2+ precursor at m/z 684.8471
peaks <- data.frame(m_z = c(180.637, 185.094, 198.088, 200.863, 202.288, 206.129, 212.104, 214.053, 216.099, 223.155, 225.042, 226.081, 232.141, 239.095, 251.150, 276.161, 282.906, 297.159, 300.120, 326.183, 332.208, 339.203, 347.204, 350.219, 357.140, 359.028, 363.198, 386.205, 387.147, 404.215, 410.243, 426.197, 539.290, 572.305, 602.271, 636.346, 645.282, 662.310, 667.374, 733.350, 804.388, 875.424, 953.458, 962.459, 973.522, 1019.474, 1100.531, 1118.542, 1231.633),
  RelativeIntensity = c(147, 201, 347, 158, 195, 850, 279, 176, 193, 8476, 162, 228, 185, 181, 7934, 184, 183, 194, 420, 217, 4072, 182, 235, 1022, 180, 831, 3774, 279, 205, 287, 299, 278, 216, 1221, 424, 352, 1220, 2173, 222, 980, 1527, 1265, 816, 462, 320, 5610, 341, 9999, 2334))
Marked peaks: 363.198: y3+ +STR | 662.310: y6+ +PSD | 733.350: y7+ +A | 804.388: y8+ +A | 875.424: y9+ +A | 962.459: y10+ +S | 1019.474: y11+ +G | 1118.542: y12+ +V | 1231.633: y13+ +L | 251.150: b2+ +HL | 350.219: b3+ +V | 636.346: b7+ | 645.282: y6-NH3+ | 1100.531: y12-H2O+ | 332.208: b3-H2O+ | 223.155: a2+ | 185.094: PS internal | 198.088: GSA-H2O internal | 216.099: GSA internal | 300.120: PSD internal
Top hit: HLVGSAAAPSDSTR
Assignment confidence: confident
PTMs: none; Theoretical neutral mass: 1367.6793 Da; Mass error: +0.2 ppm; Backbone bonds with an ion: 9 of 13; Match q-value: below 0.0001; Protein match: Flagellar attachment zone protein 1 conserved domain-containing protein (LMXM_22_1320, E9AVW4); Position in protein: 469-482; Observed mass: 1367.680 Da

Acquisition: Sampled organism(s): Leishmania mexicana MHOM/GT/2001/U1103. Sample details: strain: MHOM/GT/2001/U1103 Cas9 T7; material: flagellar skeletons (axonemes) of promastigotes; genotype: parental (Cas9 T7); extract: detergent- and salt-insoluble flagellar skeleton fraction. Digested with trypsin. Tandem mass spectra were obtained on Q Exactive by means of HCD fragmentation.